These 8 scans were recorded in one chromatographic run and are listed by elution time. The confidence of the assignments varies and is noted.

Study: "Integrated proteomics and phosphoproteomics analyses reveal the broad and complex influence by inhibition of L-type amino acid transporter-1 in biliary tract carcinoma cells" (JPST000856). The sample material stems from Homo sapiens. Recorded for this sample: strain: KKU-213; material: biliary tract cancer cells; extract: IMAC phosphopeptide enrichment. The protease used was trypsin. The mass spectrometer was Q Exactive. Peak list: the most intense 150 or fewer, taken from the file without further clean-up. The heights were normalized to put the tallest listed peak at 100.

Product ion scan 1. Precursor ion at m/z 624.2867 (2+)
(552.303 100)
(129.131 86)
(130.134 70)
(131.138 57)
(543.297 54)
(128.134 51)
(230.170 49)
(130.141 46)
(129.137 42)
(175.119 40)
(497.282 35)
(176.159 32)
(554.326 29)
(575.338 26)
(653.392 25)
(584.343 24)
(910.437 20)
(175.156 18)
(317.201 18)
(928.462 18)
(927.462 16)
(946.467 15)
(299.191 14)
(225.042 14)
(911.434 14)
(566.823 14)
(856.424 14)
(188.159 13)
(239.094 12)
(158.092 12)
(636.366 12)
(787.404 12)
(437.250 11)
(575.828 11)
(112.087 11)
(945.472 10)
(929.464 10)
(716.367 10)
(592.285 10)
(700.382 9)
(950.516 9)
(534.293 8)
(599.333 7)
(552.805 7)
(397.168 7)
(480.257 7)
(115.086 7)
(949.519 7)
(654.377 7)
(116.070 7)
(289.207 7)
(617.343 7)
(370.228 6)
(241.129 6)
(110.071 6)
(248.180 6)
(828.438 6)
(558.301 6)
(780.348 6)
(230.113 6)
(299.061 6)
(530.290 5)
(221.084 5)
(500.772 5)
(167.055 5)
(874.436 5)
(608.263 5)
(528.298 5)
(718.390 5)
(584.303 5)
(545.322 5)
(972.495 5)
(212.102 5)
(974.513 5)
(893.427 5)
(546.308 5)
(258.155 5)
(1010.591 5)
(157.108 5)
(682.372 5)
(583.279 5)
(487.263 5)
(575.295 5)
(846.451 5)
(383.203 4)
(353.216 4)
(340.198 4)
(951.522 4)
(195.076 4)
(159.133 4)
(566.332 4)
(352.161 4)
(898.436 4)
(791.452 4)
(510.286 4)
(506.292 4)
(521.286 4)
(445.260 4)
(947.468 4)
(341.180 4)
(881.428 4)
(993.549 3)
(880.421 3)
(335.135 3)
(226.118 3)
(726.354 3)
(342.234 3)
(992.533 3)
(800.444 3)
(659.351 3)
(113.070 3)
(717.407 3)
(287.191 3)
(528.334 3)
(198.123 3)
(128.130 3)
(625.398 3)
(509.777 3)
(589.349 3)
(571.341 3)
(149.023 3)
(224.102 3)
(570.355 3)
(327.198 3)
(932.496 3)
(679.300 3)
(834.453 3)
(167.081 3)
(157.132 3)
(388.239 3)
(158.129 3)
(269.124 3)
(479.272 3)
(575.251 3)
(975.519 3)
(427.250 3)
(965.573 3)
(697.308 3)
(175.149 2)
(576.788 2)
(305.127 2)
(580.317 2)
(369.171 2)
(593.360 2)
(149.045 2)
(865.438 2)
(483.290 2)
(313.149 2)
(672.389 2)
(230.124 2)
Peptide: (tmt)-SAGTAT(ph)QM(ox)R
Reliability: more likely than not
Other contenders: (tmt)-SAGT(ph)ATQM(ox)R (less likely)
The doubt is over which residue is modified.
Peak labels (top candidate):
Imm-R-NH3	112.087
reporter ion	128.130
reporter ion	128.134
reporter ion	129.131
reporter ion	129.137
reporter ion	130.134
reporter ion	130.141
reporter ion	131.138
y1-H2O	157.108
y1-NH3	158.092
y1	175.119
intact tag	230.170
y2-CH4SO	258.155
a1	289.207
y2-NH3	305.127
b1	317.201
b2-H2O	370.228
b2	388.239
b3-H2O	427.250
b3	445.260
b4-H2O	528.298
b4	546.308
precursor-H3PO4++	575.295
a5	589.349
precursor-CH4SO++	592.285
b5-H2O	599.333
b5	617.343
b6-H3PO4	700.382
b6-H2O	780.348
b7-H3PO4	828.438

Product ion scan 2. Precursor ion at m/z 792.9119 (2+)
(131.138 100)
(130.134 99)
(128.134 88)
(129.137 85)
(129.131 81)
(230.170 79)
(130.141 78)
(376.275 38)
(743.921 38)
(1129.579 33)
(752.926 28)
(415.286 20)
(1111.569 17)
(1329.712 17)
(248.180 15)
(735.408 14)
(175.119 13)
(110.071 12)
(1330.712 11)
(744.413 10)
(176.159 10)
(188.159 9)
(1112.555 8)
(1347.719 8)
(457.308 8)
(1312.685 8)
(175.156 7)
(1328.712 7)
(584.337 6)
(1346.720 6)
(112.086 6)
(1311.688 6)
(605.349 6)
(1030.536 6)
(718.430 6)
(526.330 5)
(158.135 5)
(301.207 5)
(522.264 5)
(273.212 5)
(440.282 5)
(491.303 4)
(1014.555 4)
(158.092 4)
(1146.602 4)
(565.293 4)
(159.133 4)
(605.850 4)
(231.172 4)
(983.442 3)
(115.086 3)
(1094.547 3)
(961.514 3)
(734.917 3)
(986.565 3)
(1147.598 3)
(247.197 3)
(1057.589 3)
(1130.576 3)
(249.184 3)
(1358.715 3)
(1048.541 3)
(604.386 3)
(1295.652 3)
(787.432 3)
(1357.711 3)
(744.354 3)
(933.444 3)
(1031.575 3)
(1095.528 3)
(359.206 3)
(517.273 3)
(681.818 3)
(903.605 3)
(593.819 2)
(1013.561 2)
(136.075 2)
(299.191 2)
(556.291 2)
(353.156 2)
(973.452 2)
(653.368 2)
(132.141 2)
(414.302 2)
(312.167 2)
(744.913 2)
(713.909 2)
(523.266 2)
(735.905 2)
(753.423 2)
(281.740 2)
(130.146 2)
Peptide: (tmt)-ARS(ph)NENLDK(tmt)
Reliability: almost certain
Peak labels:
Imm-R-NH3	112.086
reporter ion	128.134
reporter ion	129.131
reporter ion	129.137
reporter ion	130.134
reporter ion	130.141
reporter ion	130.146
reporter ion	131.138
reporter ion iso1	132.141
intact tag	230.170
intact tag iso1	231.172
a1	273.212
b1	301.207
y1	376.275
b2-NH3	440.282
b2	457.308
y2	491.303
b3-H3PO4	526.330
b8-H3PO4++	556.291
y8-H3PO4++	593.819
y3	604.386
y4	718.430
precursor-H3PO4++	743.921
y6	961.514
y7-H3PO4	1030.536
b8-H3PO4	1111.569

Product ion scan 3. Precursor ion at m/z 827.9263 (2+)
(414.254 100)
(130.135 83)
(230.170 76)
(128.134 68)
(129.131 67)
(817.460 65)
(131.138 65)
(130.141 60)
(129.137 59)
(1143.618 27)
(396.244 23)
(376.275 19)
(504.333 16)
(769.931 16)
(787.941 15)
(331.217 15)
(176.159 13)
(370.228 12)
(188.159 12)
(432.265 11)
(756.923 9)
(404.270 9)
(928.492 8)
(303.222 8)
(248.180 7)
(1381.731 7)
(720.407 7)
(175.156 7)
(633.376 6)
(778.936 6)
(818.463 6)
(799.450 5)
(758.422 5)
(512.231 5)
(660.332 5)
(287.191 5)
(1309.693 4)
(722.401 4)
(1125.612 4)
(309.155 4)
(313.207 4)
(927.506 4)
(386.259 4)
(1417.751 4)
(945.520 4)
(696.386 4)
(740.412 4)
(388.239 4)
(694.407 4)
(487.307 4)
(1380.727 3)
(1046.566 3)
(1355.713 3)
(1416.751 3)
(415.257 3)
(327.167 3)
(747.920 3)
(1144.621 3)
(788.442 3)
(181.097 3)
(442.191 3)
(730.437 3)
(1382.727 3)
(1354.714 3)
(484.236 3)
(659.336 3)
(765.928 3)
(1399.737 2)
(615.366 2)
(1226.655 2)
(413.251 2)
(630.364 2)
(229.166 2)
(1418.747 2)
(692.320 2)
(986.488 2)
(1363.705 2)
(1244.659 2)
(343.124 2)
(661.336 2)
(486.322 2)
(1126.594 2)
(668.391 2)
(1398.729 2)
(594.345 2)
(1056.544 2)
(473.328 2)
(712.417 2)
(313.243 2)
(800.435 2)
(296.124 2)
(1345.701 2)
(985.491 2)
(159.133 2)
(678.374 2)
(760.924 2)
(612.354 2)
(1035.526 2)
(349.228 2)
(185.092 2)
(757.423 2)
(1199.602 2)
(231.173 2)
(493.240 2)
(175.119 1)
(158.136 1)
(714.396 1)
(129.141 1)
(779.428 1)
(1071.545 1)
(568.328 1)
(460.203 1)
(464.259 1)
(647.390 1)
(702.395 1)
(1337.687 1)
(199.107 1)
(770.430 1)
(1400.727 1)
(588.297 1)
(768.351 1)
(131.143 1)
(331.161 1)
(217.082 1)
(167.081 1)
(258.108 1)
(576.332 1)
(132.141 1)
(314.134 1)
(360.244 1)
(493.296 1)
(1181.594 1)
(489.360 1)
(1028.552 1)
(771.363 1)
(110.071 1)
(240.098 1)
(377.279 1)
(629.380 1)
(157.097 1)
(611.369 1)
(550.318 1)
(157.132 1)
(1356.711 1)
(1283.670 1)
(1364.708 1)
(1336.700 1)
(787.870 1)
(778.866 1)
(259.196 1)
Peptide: (tmt)-TT(ph)PTQPSEQK(tmt)
Reliability: almost certain
Peak labels:
reporter ion	128.134
reporter ion	129.131
reporter ion	129.137
reporter ion	129.141
reporter ion	130.135
reporter ion	130.141
reporter ion	131.138
reporter ion	131.143
reporter ion iso1	132.141
internal-PS-CO	157.097
internal-PS-H2O	167.081
internal-PT-H2O	181.097
internal-PS	185.092
internal-PT	199.107
internal-SE	217.082
intact tag	230.170
intact tag iso1	231.173
internal-EQ-H2O	240.098
internal-EQ	258.108
internal-PSE-H2O	296.124
a1	303.222
internal-PTQ-H2O	309.155
internal-PSE	314.134
internal-PTQ	327.167
b1	331.217
y1	376.275
y1 iso1	377.279
b2-H3PO4	414.254
b2-H3PO4 iso1	415.257
internal-QPSE	442.191
y6-H2O++	464.259
a2	484.236
y2-H2O	486.322
y2-NH3	487.307
y2	504.333
b2	512.231
b4-H3PO4	612.354
y3-H2O	615.366
y3	633.376
b4-H2O	692.320
y4-H2O	702.395
y4	720.407
b5-H3PO4	740.412
precursor-H3PO4++	778.936
y5-H2O	799.450
y5-NH3	800.435
y5	817.460
y5 iso1	818.463
y6-H2O	927.506
y6-NH3	928.492
y6	945.520
y7-H2O	1028.552
y7	1046.566
y8-H2O	1125.612
y8-NH3	1126.594
y8	1143.618
y8 iso1	1144.621
b9-H3PO4	1181.594
y9-H3PO4	1226.655

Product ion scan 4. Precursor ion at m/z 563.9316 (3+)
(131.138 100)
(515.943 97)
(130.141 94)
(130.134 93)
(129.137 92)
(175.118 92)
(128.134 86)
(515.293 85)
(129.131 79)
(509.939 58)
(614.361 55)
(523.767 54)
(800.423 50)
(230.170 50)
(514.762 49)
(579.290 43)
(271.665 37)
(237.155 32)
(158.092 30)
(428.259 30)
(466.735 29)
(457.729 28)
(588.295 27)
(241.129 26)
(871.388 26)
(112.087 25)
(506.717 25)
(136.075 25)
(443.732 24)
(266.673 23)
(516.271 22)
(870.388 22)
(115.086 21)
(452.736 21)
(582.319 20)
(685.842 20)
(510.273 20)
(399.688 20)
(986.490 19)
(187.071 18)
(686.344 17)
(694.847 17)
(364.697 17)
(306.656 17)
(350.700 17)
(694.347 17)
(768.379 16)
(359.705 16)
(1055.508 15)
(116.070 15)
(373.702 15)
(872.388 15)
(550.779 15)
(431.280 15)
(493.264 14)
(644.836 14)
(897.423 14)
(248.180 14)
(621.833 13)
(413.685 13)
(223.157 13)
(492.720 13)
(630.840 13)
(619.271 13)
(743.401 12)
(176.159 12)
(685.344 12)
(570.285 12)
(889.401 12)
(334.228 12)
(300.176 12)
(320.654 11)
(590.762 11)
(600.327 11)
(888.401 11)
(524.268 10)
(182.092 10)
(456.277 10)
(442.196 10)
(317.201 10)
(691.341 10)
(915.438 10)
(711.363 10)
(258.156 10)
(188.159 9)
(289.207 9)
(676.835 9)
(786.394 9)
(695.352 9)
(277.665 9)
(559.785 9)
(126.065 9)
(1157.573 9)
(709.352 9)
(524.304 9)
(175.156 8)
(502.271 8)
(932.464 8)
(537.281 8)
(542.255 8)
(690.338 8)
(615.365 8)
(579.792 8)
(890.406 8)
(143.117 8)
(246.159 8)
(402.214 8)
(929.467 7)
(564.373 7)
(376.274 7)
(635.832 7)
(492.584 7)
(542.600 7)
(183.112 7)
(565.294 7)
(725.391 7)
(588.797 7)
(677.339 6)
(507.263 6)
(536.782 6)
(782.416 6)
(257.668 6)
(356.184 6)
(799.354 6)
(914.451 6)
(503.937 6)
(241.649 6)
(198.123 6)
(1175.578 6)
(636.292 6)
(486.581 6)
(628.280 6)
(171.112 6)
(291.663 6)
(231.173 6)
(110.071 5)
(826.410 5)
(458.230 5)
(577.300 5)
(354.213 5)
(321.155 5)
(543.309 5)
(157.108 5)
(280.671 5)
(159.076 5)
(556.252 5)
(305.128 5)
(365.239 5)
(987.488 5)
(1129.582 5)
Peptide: (tmt)-SRS(ph)GEGEVSGLM(ox)R
Reliability: almost certain
Peak labels:
Imm-R-NH3	112.087
reporter ion	128.134
reporter ion	129.131
reporter ion	129.137
reporter ion	130.134
reporter ion	130.141
reporter ion	131.138
y1-H2O	157.108
y1-NH3	158.092
y1	175.118
intact tag	230.170
intact tag iso1	231.173
b2++	237.155
y2-CH4SO	258.156
b3-H3PO4++	271.665
a1	289.207
b4-H3PO4++	300.176
y2-NH3	305.128
b1	317.201
b3++	320.654
b3++ iso1	321.155
b5-H3PO4++	364.697
b5++	413.685
y4-CH4SO	428.259
b6++	442.196
b2-NH3	456.277
b7-H3PO4++	457.729
b7-H3PO4++ iso1	458.230
b7++	506.717
b8-H3PO4++	507.263
y5-CH4SO	515.293
precursor-CH4SO+++	542.600
b9-H3PO4++	550.779
b8++	556.252
y5	579.290
b9-H2O++	590.762
y6-CH4SO	614.361
y6-CH4SO iso1	615.365
b10-H2O++	619.271
b10++	628.280
b11-H3PO4++	635.832
b12-H3PO4++	709.352
y7-CH4SO	743.401
y8-CH4SO	800.423
b7-H3PO4	914.451
y9-CH4SO	929.467
y10-CH4SO	986.490
y10-CH4SO iso1	987.488
b10-H3PO4	1157.573

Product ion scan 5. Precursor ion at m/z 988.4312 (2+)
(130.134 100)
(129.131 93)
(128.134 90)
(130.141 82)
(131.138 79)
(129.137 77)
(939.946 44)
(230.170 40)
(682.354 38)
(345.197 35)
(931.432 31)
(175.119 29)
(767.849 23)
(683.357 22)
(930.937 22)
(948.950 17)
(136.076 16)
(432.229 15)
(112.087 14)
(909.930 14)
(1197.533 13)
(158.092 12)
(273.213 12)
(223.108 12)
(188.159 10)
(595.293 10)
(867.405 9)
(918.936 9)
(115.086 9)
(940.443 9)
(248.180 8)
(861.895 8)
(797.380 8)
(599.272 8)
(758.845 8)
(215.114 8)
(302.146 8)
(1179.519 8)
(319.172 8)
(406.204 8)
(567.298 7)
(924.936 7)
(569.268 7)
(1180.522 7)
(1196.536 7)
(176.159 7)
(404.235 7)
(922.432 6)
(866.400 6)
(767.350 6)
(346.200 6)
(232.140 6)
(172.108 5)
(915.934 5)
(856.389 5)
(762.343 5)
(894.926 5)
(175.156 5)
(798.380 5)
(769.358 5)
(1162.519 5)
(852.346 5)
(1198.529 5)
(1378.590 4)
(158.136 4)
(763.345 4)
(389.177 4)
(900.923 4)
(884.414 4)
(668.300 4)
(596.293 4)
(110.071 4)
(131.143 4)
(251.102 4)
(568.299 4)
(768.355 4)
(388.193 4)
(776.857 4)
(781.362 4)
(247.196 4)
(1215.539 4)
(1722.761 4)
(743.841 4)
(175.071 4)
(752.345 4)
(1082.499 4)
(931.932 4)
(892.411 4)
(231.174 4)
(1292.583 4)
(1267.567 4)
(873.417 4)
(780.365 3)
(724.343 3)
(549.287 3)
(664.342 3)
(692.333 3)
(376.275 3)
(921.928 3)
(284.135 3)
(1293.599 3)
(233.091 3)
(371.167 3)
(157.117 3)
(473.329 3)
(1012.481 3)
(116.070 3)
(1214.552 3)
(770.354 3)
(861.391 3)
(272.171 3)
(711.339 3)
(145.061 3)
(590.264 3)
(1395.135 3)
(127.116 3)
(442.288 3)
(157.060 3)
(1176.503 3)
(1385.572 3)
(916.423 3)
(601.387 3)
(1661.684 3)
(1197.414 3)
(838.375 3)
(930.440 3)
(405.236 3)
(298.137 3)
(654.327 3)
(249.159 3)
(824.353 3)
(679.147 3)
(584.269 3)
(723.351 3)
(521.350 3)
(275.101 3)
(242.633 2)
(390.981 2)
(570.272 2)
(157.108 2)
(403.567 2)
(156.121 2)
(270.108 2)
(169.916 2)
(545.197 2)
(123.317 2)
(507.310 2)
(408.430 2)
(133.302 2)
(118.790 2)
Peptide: (tmt)-DSYSSSRS(ph)DLYSSGR
Reliability: almost certain
Peak labels:
Imm-R-NH3	112.087
reporter ion	128.134
reporter ion	129.131
reporter ion	129.137
reporter ion	130.134
reporter ion	130.141
reporter ion	131.138
reporter ion	131.143
Imm-Y	136.076
y1-H2O	157.108
y1-NH3	158.092
y1	175.119
y2-NH3	215.114
intact tag	230.170
intact tag iso1	231.174
y2	232.140
y3-NH3	302.146
y3	319.172
b1	345.197
b1 iso1	346.200
y4-H2O	388.193
y4-NH3	389.177
a2	404.235
a2 iso1	405.236
y4	406.204
b2	432.229
a3	567.298
a3 iso1	568.299
y5	569.268
y5 iso1	570.272
b3	595.293
b3 iso1	596.293
y6-H2O	664.342
y6	682.354
y6 iso1	683.357
y14-H3PO4++	767.350
b5	769.358
y7	797.380
y7 iso1	798.380
b6-H2O	838.375
b6	856.389
y8-H3PO4	866.400
b7	1012.481
b9-H3PO4	1196.536

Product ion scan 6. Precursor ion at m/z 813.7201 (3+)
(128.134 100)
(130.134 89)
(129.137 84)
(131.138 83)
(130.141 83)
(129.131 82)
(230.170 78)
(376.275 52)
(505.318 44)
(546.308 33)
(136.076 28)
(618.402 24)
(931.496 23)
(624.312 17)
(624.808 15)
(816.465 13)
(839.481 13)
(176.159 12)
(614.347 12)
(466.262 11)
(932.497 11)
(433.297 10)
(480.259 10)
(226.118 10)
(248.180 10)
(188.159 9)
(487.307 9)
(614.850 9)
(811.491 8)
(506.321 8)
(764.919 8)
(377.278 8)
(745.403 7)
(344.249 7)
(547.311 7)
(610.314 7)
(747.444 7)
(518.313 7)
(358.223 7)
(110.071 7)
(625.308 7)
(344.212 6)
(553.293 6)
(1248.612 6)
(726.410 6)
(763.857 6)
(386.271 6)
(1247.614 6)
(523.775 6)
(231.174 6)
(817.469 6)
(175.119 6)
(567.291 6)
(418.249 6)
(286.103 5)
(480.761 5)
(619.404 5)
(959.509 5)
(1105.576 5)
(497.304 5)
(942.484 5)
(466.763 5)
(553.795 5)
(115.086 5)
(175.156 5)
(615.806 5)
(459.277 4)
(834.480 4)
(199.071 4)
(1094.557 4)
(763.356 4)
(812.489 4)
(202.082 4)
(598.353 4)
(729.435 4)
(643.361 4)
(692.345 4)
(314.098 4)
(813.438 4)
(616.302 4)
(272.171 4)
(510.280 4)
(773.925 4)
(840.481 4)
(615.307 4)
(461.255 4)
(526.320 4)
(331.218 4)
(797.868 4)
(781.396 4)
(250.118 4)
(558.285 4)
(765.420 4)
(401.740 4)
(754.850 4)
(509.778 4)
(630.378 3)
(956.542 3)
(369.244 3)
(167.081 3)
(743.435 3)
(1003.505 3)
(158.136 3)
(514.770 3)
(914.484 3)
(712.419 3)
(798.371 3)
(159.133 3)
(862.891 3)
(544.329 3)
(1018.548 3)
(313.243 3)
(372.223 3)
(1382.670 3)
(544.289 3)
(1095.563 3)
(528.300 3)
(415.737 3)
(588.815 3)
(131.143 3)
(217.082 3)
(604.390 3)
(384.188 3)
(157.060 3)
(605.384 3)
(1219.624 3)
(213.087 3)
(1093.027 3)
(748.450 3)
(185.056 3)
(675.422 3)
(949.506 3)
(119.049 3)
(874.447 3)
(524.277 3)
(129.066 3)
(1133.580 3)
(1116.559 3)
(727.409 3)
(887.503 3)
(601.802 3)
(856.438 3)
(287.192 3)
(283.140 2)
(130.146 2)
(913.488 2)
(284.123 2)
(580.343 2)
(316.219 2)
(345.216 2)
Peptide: (tmt)-RQTQSESSNYDS(ph)ELEK(tmt)
Reliability: almost certain
Peak labels:
reporter ion	128.134
reporter ion	129.131
reporter ion	129.137
reporter ion	130.134
reporter ion	130.141
reporter ion	130.146
reporter ion	131.138
reporter ion	131.143
Imm-Y	136.076
internal-SE-H2O	199.071
internal-SN	202.082
internal-SE	217.082
intact tag	230.170
intact tag iso1	231.174
b4++	372.223
y1	376.275
y1 iso1	377.278
b1	386.271
b5++	415.737
b6++	480.259
b6++ iso1	480.761
y2-H2O	487.307
b2-NH3	497.304
y2	505.318
y2 iso1	506.321
b7-H2O++	514.770
b7++	523.775
b7++ iso1	524.277
b8-H2O++	558.285
b8++	567.291
b3-NH3	598.353
b9-H2O++	615.307
b9-H2O++ iso1	615.806
b9-H2O++ iso2	616.302
y3	618.402
y3 iso1	619.404
b9++	624.312
b9++ iso1	624.808
b9++ iso2	625.308
b4-NH3	726.410
b4-NH3 iso1	727.409
y4-H2O	729.435
b4	743.435
y4	747.444
y4 iso1	748.450
b11-NH3++	754.850
b11++	763.356
b11++ iso1	763.857
b12-H3PO4++	797.868
b12-H3PO4++ iso1	798.371
y5-H3PO4	816.465
y5-H3PO4 iso1	817.469
y6-H3PO4	931.496
y6-H3PO4 iso1	932.497
b6-NH3	942.484
b6	959.509
y7-H3PO4	1094.557
y7-H3PO4 iso1	1095.563
a8	1105.576
b8	1133.580
a9	1219.624
b9	1247.614
b9 iso1	1248.612
y10-H3PO4	1382.670

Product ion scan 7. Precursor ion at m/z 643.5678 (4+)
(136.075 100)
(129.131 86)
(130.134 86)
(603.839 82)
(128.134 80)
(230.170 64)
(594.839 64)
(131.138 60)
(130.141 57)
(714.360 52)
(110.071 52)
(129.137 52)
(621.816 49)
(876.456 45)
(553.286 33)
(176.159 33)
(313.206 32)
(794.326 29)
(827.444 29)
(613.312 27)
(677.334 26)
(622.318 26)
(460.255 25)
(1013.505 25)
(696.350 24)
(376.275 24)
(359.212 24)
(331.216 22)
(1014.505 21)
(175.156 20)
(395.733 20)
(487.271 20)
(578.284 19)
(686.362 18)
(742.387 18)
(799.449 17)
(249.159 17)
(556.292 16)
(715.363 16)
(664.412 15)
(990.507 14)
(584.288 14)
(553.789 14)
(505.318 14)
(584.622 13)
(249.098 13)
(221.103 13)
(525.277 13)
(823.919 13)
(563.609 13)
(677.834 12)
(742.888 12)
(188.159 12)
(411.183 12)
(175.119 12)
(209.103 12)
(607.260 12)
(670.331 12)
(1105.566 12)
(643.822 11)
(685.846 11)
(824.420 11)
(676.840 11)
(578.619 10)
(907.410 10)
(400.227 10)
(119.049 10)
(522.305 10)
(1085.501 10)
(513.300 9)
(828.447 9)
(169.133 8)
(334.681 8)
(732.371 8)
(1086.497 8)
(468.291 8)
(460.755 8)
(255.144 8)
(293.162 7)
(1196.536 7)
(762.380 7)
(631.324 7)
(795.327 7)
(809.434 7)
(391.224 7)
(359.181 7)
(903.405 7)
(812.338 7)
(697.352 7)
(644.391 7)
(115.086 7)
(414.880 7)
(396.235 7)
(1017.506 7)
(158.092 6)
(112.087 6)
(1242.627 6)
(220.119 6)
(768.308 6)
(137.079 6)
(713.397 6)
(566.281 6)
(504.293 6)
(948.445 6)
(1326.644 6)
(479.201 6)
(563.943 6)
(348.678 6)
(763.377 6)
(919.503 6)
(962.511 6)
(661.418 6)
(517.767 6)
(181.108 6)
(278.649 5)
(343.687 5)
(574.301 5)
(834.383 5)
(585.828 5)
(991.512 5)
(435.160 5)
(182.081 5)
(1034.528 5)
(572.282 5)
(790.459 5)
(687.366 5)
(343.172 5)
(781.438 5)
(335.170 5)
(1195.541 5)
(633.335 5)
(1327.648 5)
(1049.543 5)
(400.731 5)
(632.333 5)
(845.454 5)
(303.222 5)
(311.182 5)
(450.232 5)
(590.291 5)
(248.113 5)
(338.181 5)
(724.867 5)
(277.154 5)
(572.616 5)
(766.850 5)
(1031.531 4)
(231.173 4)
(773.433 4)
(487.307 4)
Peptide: (tmt)-EQS(ph)GTIYLQHADEEREK(tmt)
Reliability: more likely than not
Other contenders: (tmt)-EQSGT(ph)IYLQHADEEREK(tmt) (less likely)
The doubt is over which residue is modified.
Peak labels (top candidate):
Imm-H	110.071
Imm-R-NH3	112.087
reporter ion	128.134
reporter ion	129.131
reporter ion	129.137
reporter ion	130.134
reporter ion	130.141
reporter ion	131.138
Imm-Y	136.075
Imm-Y iso1	137.079
internal-HA-CO	181.108
internal-HA	209.103
intact tag	230.170
intact tag iso1	231.173
internal-IY-CO	249.159
internal-IY	277.154
y3++	331.216
b1	359.212
y1	376.275
y4++	395.733
y4++ iso1	396.235
y8+++	414.880
y5++	460.255
y5++ iso1	460.755
b2	487.271
y2-H2O	487.307
y2	505.318
y6++	517.767
y7++	553.286
y7++ iso1	553.789
b3-H3PO4	556.292
b4-H3PO4	613.312
y8++	621.816
y8++ iso1	622.318
y3	661.418
y9-H2O++	676.840
y9-NH3++	677.334
y9-NH3++ iso1	677.834
y9++	685.846
b5-H3PO4	714.360
b5-H3PO4 iso1	715.363
y10++	742.387
y10++ iso1	742.888
y4-NH3	773.433
y4	790.459
b5-H2O	794.326
b5-H2O iso1	795.327
b5	812.338
y11++	823.919
y11++ iso1	824.420
b6-H3PO4	827.444
b6-H3PO4 iso1	828.447
b6-H2O	907.410
y5	919.503
b7-H3PO4	990.507
b7-H3PO4 iso1	991.512
y6-NH3	1017.506
y6	1034.528
y7	1105.566
y8	1242.627

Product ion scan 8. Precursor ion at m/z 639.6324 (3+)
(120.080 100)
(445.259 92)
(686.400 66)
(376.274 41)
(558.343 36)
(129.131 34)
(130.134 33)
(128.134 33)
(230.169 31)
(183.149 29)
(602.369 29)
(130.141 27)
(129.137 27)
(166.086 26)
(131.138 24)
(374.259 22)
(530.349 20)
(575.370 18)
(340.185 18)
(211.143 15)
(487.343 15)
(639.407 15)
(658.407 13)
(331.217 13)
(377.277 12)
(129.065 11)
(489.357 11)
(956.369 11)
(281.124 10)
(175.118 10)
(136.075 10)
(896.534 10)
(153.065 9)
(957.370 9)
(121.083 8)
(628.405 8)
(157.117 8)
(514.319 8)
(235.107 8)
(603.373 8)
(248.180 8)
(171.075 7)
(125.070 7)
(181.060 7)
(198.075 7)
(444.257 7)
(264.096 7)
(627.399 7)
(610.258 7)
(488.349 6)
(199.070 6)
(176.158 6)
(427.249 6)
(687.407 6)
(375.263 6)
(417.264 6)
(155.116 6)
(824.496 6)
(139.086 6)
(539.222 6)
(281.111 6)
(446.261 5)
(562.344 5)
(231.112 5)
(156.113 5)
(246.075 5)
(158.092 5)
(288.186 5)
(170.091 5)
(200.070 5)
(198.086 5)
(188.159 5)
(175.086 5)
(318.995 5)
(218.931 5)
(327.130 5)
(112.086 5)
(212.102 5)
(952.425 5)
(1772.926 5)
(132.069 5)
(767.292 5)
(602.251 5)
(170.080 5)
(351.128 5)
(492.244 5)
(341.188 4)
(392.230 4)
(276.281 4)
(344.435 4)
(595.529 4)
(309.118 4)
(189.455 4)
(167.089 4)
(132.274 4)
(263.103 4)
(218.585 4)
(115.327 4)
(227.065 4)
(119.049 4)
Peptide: (tmt)-TNLQPLES(ph)TQSQDF
Reliability: about even
Other contenders: (tmt)-TNLQPLESTQS(ph)QDF (less likely); (tmt)-TNLQPLEST(ph)QSQDF (less likely)
The doubt is over which residue is modified.
Peak labels (top candidate):
Imm-F	120.080
Imm-F iso1	121.083
reporter ion	128.134
reporter ion	129.131
reporter ion	129.137
reporter ion	130.134
reporter ion	130.141
reporter ion	131.138
y1	166.086
y1 iso1	167.089
intact tag	230.169
y2-H2O	263.103
y2	281.111
b1	331.217
internal-PLE	340.185
internal-PLE iso1	341.188
a2	417.264
b2-H2O	427.249
b2	445.259
b2 iso1	446.261
a3	530.349
b3	558.343
a4	658.407
b4	686.400
b4 iso1	687.407
b6	896.534